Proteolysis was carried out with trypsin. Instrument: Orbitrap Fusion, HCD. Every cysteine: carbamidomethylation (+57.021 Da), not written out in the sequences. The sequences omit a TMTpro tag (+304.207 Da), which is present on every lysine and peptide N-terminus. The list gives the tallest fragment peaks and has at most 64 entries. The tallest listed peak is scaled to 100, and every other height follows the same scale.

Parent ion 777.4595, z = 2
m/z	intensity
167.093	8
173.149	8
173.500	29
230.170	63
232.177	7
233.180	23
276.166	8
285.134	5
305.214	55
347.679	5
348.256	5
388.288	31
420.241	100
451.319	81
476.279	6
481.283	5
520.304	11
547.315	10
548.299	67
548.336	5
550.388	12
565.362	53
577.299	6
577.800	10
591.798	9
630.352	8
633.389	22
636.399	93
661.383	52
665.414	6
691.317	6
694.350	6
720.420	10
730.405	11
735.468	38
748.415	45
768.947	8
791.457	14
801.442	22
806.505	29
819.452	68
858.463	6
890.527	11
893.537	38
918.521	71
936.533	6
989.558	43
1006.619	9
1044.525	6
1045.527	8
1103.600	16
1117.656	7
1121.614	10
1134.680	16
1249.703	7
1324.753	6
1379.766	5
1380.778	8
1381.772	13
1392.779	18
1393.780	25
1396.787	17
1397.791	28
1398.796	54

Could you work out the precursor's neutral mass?
1552.904 Da, i.e. (m/z − 1.00728) × 2.

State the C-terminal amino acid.
It is lysine (K).

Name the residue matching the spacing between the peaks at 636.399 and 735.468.
Observed 99.069, residue mass 99.068, matched to valine (V).

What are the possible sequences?
DQLSAVANK
Confidence in the match: very strong, 99%

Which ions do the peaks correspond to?
451.319 -> y1+ | 565.362 -> y2+ | 636.399 -> y3+ | 735.468 -> y4+ | 806.505 -> y5+ | 893.537 -> y6+ | 1006.619 -> y7+ | 1134.680 -> y8+ | 420.241 -> b1+ | 548.299 -> b2+ | 661.383 -> b3+ | 748.415 -> b4+ | 819.452 -> b5+ | 918.521 -> b6+ | 989.558 -> b7+ | 1103.600 -> b8+ | 548.336 -> y2-NH3+ | 1117.656 -> y8-NH3+ | 730.405 -> b4-H2O+ | 801.442 -> b5-H2O+ | 520.304 -> a2+ | 633.389 -> a3+ | 720.420 -> a4+ | 791.457 -> a5+ | 890.527 -> a6+ | 768.947 -> precursor-NH3++ | 305.214 -> intact tag
Looks chimeric with: GNAM[Oxidation]VEEGHFAAEDVK, 3+, precursor 776.73. Ions: 476.279 -> b2+ | 547.315 -> b3+ | 550.388 -> y2+ | 665.414 -> y3+ | 694.350 -> b4+ | 936.533 -> y6+